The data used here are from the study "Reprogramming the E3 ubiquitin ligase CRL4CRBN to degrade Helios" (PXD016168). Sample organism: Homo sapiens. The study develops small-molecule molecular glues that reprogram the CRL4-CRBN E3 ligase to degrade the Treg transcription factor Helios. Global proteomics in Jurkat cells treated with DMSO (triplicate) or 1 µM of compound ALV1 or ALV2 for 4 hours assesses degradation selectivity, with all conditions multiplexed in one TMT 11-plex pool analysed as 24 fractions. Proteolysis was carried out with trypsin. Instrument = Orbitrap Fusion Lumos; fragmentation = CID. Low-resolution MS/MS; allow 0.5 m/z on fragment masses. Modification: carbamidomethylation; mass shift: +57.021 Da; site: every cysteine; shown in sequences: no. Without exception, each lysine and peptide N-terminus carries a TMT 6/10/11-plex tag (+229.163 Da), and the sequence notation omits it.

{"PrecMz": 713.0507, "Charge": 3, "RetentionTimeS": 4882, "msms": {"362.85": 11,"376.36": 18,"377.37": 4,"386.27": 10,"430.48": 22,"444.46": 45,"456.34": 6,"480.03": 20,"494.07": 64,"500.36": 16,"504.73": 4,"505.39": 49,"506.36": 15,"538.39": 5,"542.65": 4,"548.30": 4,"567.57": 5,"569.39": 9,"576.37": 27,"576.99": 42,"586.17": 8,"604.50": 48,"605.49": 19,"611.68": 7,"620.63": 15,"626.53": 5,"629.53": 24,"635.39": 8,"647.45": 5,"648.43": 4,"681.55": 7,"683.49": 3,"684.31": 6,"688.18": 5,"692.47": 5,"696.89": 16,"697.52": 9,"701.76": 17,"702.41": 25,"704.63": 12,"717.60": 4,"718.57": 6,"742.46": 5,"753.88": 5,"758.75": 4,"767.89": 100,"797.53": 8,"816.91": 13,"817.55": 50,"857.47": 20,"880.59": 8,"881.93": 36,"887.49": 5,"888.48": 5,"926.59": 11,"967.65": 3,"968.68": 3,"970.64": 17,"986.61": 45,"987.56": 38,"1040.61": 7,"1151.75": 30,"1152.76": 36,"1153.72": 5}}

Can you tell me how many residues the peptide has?
15 amino acid residues.

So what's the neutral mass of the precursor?
Applying (m/z − 1.00728) × 3 yields 2136.130 Da.

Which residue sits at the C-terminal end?
Residue: lysine (K).

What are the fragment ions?
362.85 = b5^2, 376.36 = y1, 377.37 = y1 13C, 444.46 = b6^2, 494.07 = b7^2, 505.39 = y2, 506.36 = y2 13C, 538.39 = b3, 576.37 = y8^2, 586.17 = b9^2, 604.50 = y3, 605.49 = y3 13C, 620.63 = b10-H2O^2, 629.53 = b10^2, 717.60 = y4, 816.91 = b13^2, 880.59 = y5, 881.93 = b14^2, 887.49 = b6, 967.65 = y6, 986.61 = b7, 1151.75 = y8

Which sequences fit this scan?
{"NGHEGYVPSSYLVEK": "near certain"}